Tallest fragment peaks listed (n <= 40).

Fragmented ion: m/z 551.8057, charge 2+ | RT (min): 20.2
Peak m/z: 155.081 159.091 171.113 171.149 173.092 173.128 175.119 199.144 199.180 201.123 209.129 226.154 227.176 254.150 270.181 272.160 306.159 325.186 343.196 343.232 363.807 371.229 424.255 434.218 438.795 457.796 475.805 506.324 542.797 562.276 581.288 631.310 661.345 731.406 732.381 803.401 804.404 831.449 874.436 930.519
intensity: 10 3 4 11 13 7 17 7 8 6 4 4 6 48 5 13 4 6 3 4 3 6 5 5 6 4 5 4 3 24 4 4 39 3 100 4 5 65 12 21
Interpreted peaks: b2-H2O (155.08), internal VA (171.11), internal VV-CO (171.15), b2 (173.09), internal TV-CO (173.13), y1 (175.12), internal VV (199.14), internal TV (201.12), b3-H2O (254.15), internal VVA (270.18), b3 (272.16), y2 (306.16), a4 (343.23), b4 (371.23), b5-H2O (424.26), y3 (434.22), prec-H2O^2 (542.80), y4 (562.28), y5 (661.35), y6 (732.38), y7 (831.45), y8 (930.52)
Candidate: ATVVAVQQMR, probability 0.99
Precursor mass error: +0.3 ppm
Share of listed intensity explained: 83%
Cleavages seen: 8 of 9
Observed mass: 1101.597 Da
Stretches of unproven order: A1-T2

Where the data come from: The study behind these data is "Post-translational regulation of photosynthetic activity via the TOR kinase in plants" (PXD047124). Taxon: Nicotiana benthamiana. Experimental condition: material: leaf; treatment: AZD-8055 (TOR inhibitor); dose: 10 µM. Digest: trypsin. The measurements used Q Exactive as the mass spectrometer and HCD for fragmentation.